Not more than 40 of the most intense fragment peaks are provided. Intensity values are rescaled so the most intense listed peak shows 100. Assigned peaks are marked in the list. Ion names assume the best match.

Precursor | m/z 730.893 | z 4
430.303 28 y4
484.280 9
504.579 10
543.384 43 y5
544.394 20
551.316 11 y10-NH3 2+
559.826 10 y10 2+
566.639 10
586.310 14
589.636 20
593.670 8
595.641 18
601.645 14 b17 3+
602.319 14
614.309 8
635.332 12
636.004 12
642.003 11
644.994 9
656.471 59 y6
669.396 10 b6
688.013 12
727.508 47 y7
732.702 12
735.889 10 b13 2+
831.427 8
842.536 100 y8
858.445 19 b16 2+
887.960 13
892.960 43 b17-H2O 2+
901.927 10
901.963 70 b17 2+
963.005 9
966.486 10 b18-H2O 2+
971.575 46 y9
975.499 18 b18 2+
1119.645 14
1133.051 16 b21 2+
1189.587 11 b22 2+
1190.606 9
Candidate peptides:
- IAQKDIEQSIKSETSGSFEDALLAIVK: high, 90%
Theoretical neutral mass: 2919.5441 Da
Share of listed intensity explained: 68%
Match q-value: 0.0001
Organism: Bos taurus
Observed mass: 2919.543 Da
Order taken from the database: I1-I6, E7-E13, T14-G16, A24-K27

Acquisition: The material is from Bos taurus. Recorded for this sample: material: feces; setting: rewilded free-ranging herd, forest and coastal foraging; extract: microbial cell protein, in-gel tryptic digest. Proteolysis was carried out with trypsin. The experiment used timsTOF Pro as its mass spectrometer.